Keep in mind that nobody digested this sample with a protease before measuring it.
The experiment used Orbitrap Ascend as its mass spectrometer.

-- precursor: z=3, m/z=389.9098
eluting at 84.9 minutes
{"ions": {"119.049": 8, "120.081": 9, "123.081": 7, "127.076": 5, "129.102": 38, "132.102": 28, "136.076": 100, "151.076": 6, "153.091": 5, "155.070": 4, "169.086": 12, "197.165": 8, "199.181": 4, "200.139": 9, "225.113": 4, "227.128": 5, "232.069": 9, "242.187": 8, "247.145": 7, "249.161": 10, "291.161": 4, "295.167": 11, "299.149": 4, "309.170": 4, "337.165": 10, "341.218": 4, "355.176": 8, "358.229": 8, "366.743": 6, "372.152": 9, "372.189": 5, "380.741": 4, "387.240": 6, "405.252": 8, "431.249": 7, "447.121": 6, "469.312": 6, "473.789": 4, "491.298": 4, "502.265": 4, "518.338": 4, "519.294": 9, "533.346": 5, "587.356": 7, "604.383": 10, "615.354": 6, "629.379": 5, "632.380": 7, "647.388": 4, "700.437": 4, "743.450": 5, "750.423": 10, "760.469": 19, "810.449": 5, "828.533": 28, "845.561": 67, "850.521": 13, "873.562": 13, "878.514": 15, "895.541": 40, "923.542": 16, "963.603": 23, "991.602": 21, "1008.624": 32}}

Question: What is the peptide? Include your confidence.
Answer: KLYKNLLYL, probability 0.99

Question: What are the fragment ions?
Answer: 132.10 [y1], 136.08 [Y immonium], 242.19 [b2], 295.17 [y2], 341.22 [internal NLL], 380.74 [b6++], 387.24 [b3-H2O], 405.25 [b3], 469.31 [internal KNLL], 519.29 [internal LYKN], 533.35 [b4], 629.38 [b5-H2O], 647.39 [b5], 743.45 [b6-NH3], 760.47 [b6], 845.56 [a7], 873.56 [b7]

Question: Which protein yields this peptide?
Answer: Electron transfer flavoprotein regulatory factor 1 (ETFRF1, Q6IPR1), residues 13 to 21.

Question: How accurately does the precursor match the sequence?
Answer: Calculated m/z 389.9094 implies an error of +1.1 ppm.

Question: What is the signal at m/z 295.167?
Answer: That peak, m/z 295.167, is y2: the last 2 residues (YL), charge 1+.

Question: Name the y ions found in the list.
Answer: y1 and y2.